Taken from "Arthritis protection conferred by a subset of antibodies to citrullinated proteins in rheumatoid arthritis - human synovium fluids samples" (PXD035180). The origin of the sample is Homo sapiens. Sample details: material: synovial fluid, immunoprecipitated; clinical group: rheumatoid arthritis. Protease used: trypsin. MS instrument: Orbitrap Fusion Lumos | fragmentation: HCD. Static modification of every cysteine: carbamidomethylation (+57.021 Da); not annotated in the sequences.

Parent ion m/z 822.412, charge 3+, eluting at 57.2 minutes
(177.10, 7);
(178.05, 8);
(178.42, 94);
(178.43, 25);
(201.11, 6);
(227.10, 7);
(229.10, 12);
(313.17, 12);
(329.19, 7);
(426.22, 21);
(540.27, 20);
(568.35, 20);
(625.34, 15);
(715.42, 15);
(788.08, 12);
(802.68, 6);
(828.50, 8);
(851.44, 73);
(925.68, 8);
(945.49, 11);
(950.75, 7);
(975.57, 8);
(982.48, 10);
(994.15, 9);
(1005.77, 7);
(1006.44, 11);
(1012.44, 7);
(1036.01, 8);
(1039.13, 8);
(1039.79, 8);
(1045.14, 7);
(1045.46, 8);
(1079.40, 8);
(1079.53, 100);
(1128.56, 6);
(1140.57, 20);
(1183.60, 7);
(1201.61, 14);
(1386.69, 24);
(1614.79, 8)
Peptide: GQPLSPEKYVTS(+27.99)APMPEPQAPGR
P(correct): 0.20
Lower-ranked matches: GQPLS(+27.99)PEKYVTSAPMPEPQAPGR 0.10; GQPLSPEKYVT(+27.99)SAPMPEPQAPGR 0.05
Same sequence; the site is what is uncertain.
Measured neutral mass: 2464.214 Da
Peak labels, taking the likeliest candidate: 201.11 -> internal PM-CO | 227.10 -> internal PE | 229.10 -> internal PM | 313.17 -> y6(2+) | 329.19 -> y3 | 426.22 -> y8(2+) | 540.27 -> y10(2+) | 625.34 -> y6 | 851.44 -> y8 | 982.48 -> y9 | 1079.53 -> y10 | 1140.57 -> y21(2+) | 1183.60 -> b11-NH3 | 1386.69 -> b13 | 1614.79 -> b15